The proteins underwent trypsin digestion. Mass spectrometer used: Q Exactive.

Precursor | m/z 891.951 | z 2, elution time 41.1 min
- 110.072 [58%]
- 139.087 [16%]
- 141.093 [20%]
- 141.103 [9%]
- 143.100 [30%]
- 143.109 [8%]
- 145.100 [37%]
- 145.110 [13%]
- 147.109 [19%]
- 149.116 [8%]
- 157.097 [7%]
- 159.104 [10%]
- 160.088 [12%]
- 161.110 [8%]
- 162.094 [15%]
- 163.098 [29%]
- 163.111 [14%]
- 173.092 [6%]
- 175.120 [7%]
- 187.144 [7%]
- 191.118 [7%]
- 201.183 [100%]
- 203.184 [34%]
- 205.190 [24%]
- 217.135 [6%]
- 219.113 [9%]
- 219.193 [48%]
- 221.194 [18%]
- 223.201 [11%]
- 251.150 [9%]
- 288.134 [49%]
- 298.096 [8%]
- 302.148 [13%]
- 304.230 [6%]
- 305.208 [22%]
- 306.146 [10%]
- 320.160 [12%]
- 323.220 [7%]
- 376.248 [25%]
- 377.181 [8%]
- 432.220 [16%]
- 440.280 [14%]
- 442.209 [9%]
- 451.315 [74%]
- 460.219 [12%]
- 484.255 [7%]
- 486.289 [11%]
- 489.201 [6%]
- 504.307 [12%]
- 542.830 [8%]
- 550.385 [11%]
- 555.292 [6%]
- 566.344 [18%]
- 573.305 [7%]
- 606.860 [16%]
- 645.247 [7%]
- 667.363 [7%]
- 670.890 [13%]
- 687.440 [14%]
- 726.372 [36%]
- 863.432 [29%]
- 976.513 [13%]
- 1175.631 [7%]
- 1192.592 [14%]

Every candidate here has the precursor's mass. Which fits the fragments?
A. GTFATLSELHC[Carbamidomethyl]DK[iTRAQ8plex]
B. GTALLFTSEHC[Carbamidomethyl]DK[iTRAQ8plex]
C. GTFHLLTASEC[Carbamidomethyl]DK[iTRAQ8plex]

Choice A, GTFATLSELHC[Carbamidomethyl]DK[iTRAQ8plex]. A count of matched b and y ions gives 8 for A, 4 for B and 5 for C.

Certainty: 0.99
Ions assigned: 451.315 = y1+ +K[iTRAQ8plex], 566.344 = y2+ +D, 726.372 = y3+ +C[Carbamidomethyl], 863.432 = y4+ +H, 976.513 = y5+ +L, 1192.592 = y7+ +SE, 306.146 = b3+ +GTF, 377.181 = b4+ +A, 288.134 = b3-H2O+, 460.219 = b5-H2O+, 573.305 = b6-H2O+, 302.148 = int. TFA-H2O, 320.160 = int. TFA, 110.072 = imm H